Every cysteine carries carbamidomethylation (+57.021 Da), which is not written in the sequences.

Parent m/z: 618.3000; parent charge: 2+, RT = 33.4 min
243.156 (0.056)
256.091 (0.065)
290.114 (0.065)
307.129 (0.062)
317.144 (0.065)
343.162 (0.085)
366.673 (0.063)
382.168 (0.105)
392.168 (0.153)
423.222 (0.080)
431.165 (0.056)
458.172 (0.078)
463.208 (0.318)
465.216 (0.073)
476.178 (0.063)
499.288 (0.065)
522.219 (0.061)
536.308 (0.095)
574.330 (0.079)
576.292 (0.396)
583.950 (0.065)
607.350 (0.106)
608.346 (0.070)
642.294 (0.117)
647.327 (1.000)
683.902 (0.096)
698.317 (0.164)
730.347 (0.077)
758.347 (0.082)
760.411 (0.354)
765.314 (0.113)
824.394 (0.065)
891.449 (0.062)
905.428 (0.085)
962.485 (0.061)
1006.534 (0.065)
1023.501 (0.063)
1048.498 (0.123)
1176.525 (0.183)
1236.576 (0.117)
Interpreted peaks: b3-H2O 256.091 | internal-SAM 290.114 | y3 392.168 | b5-H2O 458.172 | y4 463.208 | b5 476.178 | y5 576.292 | b7-H2O 642.294 | y6 647.327 | y7 760.411 | y8 891.449 | y9 962.485
Candidate peptides:
1. EGSAMLALACGR, probability 0.99
Elemental formula: C49H86N16O17S2; Calculated mass: 1234.5798 Da; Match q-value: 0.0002; Measured neutral mass: 1234.585 Da

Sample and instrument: Source species: Caulobacter vibrioides NA1000. Experimental condition: strain: NA1000; medium: PYE. Digestion was done with trypsin. Analysis was carried out on timsTOF Pro.